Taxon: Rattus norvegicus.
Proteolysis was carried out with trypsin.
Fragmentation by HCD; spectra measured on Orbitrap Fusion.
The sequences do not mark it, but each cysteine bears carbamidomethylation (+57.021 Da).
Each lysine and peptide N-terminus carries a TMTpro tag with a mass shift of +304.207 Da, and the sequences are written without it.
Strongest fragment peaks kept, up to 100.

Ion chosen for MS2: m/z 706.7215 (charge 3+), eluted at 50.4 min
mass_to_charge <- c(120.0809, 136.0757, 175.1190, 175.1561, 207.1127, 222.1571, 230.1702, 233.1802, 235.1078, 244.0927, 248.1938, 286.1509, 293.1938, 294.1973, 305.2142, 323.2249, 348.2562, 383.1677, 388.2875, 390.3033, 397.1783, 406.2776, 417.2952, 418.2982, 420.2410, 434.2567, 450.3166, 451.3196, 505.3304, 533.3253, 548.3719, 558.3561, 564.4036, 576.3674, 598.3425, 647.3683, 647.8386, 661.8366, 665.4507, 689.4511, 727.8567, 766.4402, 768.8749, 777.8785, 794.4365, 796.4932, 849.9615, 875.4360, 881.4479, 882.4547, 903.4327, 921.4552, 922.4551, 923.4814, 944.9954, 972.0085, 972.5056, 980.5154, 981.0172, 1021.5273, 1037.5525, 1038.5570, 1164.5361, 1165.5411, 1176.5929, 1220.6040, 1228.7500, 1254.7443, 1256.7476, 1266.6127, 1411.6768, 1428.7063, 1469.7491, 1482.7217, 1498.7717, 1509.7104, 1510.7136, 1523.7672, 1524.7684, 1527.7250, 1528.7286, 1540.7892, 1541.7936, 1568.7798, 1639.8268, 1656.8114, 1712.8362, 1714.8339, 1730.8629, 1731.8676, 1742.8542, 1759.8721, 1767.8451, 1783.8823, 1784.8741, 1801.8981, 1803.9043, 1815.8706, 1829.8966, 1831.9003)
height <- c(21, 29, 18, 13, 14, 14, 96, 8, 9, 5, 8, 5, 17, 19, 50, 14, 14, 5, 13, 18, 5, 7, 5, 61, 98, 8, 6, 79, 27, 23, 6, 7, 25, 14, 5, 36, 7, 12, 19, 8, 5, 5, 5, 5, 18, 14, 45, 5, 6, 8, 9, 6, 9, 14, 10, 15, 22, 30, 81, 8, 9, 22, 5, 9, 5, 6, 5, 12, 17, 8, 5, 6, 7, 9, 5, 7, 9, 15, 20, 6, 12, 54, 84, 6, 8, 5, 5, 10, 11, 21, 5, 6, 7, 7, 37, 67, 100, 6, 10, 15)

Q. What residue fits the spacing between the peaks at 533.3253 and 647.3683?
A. The gap amounts to 114.0430; the matching residue is asparagine (N) at residue mass 114.0429.

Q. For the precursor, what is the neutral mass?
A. 2117.143 Da. Working: subtract the proton mass 1.00728 from the m/z, then multiply by 3.

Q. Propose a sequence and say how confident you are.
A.
- DLNFERGGEMTLK [99%]

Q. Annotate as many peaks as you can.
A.
120.0809  F immonium
244.0927  internal-GGE
305.2142  tag ion
420.2410  b1
451.3196  y1
505.3304  a2
533.3253  b2
564.4036  y2
598.3425  y8++
647.3683  b3
661.8366  b9++
665.4507  y3
766.4402  a4
768.8749  b11-H2O++
777.8785  b11++
794.4365  b4
796.4932  y4
849.9615  y12++
923.4814  b5
1176.5929  b8-NH3

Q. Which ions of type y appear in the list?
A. y1, y2, y3, y4, y8 and y12.

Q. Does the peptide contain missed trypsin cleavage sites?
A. 1 (after R6).

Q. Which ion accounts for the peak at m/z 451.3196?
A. The annotation at m/z 451.3196 is y1, which stands for the last residue (K), charge 1+.